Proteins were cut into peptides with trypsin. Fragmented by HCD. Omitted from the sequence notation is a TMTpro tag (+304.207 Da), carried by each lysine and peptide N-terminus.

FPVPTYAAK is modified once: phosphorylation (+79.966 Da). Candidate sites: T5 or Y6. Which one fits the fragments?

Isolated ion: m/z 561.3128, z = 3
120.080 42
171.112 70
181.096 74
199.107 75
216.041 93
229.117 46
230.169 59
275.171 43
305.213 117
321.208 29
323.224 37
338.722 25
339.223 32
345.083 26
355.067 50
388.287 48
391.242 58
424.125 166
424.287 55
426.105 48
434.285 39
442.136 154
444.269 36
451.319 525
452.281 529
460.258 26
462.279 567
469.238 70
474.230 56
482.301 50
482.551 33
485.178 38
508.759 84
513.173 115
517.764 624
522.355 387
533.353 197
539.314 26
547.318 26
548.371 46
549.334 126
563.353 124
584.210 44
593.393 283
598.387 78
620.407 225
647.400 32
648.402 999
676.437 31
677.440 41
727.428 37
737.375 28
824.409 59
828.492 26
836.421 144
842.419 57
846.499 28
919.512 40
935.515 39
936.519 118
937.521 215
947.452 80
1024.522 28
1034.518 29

y4 at 836.421 and b5 at 846.499 can be matched with the modification on Y6, but not with it on T5. FPVPTY(+79.97)AAK, modified at Y6.

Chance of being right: 99%
Assigned peaks: 648.40 b3, 517.76 y6 2+, 452.28 b1, 451.32 y1, 522.36 y2, 593.39 y3, 620.41 a3, 424.13 internal-PTY(+79.97)-H2O, 442.14 internal-PTY(+79.97), 836.42 y4, 549.33 b2, 305.21 tag ion, 513.17 internal-PTY(+79.97)A, 216.04 Imm-Y(ph), 508.76 y6-H2O 2+, 199.11 internal-PT, 181.10 internal-PT-H2O, 171.11 internal-PT-CO, 469.24 y5 2+, 424.29 a1, 584.21 internal-PTY(+79.97)AA, 120.08 Imm-F, 1034.52 y6, 846.50 b5, 345.08 internal-TY(+79.97), 828.49 b5-H2O